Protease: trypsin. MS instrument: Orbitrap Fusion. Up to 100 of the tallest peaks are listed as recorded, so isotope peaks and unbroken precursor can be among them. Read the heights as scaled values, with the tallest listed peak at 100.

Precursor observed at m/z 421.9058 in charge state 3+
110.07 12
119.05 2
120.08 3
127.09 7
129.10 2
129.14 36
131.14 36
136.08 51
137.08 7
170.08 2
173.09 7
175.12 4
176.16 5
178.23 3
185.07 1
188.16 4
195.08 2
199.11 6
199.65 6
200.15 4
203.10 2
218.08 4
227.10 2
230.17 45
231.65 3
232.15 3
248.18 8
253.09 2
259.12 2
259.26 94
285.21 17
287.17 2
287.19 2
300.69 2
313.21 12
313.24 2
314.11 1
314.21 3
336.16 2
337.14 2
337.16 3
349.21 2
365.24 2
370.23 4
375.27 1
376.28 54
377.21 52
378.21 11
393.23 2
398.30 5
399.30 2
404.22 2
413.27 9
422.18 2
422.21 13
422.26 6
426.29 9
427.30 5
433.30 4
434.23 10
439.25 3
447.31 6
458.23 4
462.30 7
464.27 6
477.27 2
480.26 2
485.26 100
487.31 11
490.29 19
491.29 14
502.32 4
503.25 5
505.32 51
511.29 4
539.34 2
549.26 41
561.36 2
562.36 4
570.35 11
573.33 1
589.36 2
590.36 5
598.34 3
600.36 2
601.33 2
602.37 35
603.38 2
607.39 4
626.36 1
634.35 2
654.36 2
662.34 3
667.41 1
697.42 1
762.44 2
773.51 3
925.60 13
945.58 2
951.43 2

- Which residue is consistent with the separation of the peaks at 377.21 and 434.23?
  The distance between the peaks is 57.02, which fits the residue mass of glycine (G), 57.02.

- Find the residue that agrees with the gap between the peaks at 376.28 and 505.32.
  Taking the difference yields 129.04, in agreement with glutamate (E), residue mass 129.04.

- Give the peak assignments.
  [(376.28, "y(1) +K(+229.16)"), (505.32, "y(2) +E"), (602.37, "y(3) +P"), (377.21, "b(1) +(+229.16)-M(+15.99)"), (434.23, "b(2) +G"), (549.26, "b(3) +D"), (662.34, "b(4) +I"), (487.31, "y(2)-H2O"), (370.23, "b(2)-CH4SO"), (485.26, "b(3)-CH4SO"), (598.34, "b(4)-CH4SO"), (349.21, "a(1)"), (634.35, "a(4)"), (230.17, "cleaved tag"), (129.14, "reporter"), (131.14, "reporter"), (378.21, "b(1) 13C"), (603.38, "y(3) 13C")]

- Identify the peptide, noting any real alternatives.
  (+229.16)-M(+15.99)GDIPEK(+229.16)
Confidence: 99%

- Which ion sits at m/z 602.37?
  That peak, m/z 602.37, is y(3): the last 3 residues (PEK), charge 1+.